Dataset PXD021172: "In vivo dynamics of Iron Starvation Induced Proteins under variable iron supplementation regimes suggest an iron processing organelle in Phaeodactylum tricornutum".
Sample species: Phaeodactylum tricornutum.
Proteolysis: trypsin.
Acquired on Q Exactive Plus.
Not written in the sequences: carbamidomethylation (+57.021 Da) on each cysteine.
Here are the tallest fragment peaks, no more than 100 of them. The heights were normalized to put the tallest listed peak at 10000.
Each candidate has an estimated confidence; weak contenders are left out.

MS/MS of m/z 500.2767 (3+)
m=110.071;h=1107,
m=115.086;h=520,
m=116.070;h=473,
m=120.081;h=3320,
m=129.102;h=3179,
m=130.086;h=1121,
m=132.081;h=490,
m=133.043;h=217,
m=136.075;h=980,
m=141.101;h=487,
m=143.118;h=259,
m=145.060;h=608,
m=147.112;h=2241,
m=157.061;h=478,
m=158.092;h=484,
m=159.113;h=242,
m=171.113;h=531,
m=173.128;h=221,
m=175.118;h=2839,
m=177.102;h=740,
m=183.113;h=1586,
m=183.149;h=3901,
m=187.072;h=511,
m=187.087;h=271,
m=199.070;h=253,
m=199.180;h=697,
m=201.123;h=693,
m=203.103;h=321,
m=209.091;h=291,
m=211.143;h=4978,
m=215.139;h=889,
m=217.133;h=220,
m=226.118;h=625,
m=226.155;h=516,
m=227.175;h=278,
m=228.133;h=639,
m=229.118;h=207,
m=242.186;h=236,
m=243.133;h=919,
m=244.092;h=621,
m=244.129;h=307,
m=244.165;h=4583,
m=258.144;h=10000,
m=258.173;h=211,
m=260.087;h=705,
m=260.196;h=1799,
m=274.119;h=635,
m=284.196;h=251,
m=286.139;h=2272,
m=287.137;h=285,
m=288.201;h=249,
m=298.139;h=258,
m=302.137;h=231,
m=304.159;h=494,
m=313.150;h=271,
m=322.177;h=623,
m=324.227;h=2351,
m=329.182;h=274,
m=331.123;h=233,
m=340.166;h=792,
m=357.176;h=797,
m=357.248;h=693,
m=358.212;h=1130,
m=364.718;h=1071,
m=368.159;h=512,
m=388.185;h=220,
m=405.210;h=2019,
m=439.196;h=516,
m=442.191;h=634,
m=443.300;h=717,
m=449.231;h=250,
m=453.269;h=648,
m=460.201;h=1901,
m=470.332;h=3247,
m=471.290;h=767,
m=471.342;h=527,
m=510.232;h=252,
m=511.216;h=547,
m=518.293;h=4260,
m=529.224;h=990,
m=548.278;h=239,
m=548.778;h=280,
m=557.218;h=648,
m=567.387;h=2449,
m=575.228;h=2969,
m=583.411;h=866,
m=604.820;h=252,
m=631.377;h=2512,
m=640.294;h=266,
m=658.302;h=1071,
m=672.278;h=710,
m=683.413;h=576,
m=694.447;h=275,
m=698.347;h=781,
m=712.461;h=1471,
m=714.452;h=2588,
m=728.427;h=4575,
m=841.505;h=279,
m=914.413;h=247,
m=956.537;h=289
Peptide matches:
1. LGGESVDLPLLTER (99%)
Elemental formula: C65H111N17O23
Error: +2.9 ppm
Explained intensity: 24%
Protein's organism: Phaeodactylum tricornutum
Precursor neutral mass: 1497.808 Da
Fragment annotation:
a2 143.118
y1-NH3 158.092
b2 171.113
y1 175.118
b3 228.133
int GGE 244.092
y2-NH3 287.137
y2 304.159
int LPL 324.227
a4 329.182
int GGES 331.123
b4 357.176
y6++ 364.718
y3-NH3 388.185
y3 405.210
y4 518.293
y5 631.377
b7-H2O 640.294
b7 658.302
y6 728.427
y7 841.505
y8 956.537